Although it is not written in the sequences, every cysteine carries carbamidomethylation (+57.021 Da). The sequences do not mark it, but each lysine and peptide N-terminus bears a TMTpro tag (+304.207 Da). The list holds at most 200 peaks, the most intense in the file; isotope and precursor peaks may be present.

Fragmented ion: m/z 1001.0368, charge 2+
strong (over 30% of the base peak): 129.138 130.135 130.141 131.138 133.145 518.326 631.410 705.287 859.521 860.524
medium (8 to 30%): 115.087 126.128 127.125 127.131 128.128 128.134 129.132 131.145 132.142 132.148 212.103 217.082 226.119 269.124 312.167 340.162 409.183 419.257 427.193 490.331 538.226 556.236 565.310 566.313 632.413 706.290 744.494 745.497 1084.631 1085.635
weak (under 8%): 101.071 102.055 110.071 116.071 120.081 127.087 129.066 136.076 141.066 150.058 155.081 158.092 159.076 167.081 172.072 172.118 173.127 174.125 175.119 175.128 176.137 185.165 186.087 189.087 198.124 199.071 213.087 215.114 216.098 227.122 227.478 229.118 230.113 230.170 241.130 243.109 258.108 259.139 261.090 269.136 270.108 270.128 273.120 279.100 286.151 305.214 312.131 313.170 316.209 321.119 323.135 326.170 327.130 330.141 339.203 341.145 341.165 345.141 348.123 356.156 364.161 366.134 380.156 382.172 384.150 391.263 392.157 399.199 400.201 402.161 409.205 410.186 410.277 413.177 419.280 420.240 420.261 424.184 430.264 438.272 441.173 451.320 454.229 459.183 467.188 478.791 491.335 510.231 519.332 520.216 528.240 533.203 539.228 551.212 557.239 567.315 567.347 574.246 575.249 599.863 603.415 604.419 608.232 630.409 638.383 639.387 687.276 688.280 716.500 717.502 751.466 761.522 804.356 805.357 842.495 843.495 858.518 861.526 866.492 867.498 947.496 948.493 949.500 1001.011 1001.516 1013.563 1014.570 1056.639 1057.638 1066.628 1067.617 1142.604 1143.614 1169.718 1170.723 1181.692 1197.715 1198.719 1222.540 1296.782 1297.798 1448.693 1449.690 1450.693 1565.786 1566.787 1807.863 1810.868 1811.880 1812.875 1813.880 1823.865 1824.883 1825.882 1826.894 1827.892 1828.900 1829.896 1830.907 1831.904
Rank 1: NVLLDPQLVPGGGASEM [99%]
Chemical formula: C81[13C]7H146N20[15N]2O28S; Calculated mass: 2000.0573 Da; Bond coverage: 13 of 16; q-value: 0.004; Species: Mus musculus; Measured neutral mass: 2000.059 Da; Cleavage: one end was not made by the enzyme
Fragment ions:
* 101.07 = Imm-Q
* 102.06 = Imm-E
* 126.13 = tag reporter
* 127.09 = internal-PG-28
* 127.13 = tag reporter
* 127.13 = tag reporter
* 128.13 = tag reporter
* 128.13 = tag reporter
* 129.07 = internal-GA
* 129.13 = tag reporter
* 129.14 = tag reporter
* 130.14 = tag reporter
* 130.14 = tag reporter
* 131.14 = tag reporter
* 131.15 = tag reporter
* 132.14 = tag reporter
* 132.15 = tag reporter
* 133.15 = tag reporter
* 141.07 = internal-AS-18
* 150.06 = y1
* 155.08 = internal-PG
* 159.08 = internal-AS
* 172.07 = internal-GGG
* 186.09 = internal-GGA
* 189.09 = internal-SE-28
* 198.12 = internal-PQ-28
* 199.07 = internal-SE-18
* 212.10 = internal-PGG
* 213.09 = internal-DP
* 216.10 = internal-GAS
* 217.08 = internal-SE
* 226.12 = internal-PQ
* 227.12 = internal-PQ 13C
* 229.12 = internal-LD
* 243.11 = internal-GGGA
* 261.09 = y2-18
* 269.12 = internal-PGGG
* 270.13 = internal-PGGG 13C
* 273.12 = internal-GGAS
* 279.10 = y2
* 305.21 = whole tag
* 326.17 = internal-LDP
* 339.20 = internal-PQL
* 340.16 = internal-PGGGA
* 341.15 = internal-DPQ
* 341.17 = internal-PGGGA 13C
* 345.14 = internal-GASE
* 348.12 = y3-18
* 366.13 = y3
* 391.26 = a1
* 419.26 = b1
* 420.26 = b1 13C
* 427.19 = internal-PGGGAS
* 438.27 = internal-PQLV
* 454.23 = internal-LDPQ
* 490.33 = a2
* 491.34 = a2 13C
* 518.33 = b2
* 519.33 = b2 13C
* 533.20 = y6-18
* 551.21 = y6
* 603.42 = a3
* 604.42 = a3 13C
* 608.23 = y7
* 631.41 = b3
* 632.41 = b3 13C
* 687.28 = y8-18
* 688.28 = y8-18 13C
* 705.29 = y8
* 706.29 = y8 13C
* 716.50 = a4
* 717.50 = a4 13C
* 744.49 = b4
* 745.50 = b4 13C
* 804.36 = y9
* 805.36 = y9 13C
* 842.50 = b5-17
* 843.50 = b5-17 13C
* 859.52 = b5
* 860.52 = b5 13C
* 861.53 = b5 13C2
* 1056.64 = a7
* 1057.64 = a7 13C
* 1066.63 = b7-18
* 1084.63 = b7
* 1085.64 = b7 13C
* 1169.72 = a8
* 1170.72 = a8 13C
* 1197.72 = b8
* 1198.72 = b8 13C
* 1296.78 = b9
* 1565.79 = y16-17
* 1566.79 = y16-17 13C

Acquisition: The sample originates from Mus musculus. Sample conditions: material: hematopoietic progenitor cells; extract: total proteome; mixed genotypes: Csnk1a1 wild type, heterozygous floxed, haploinsufficient, E98V mutant; fraction: 28. The proteins were cleaved with trypsin. Spectra from Orbitrap Exploris 480, fragmentation method HCD.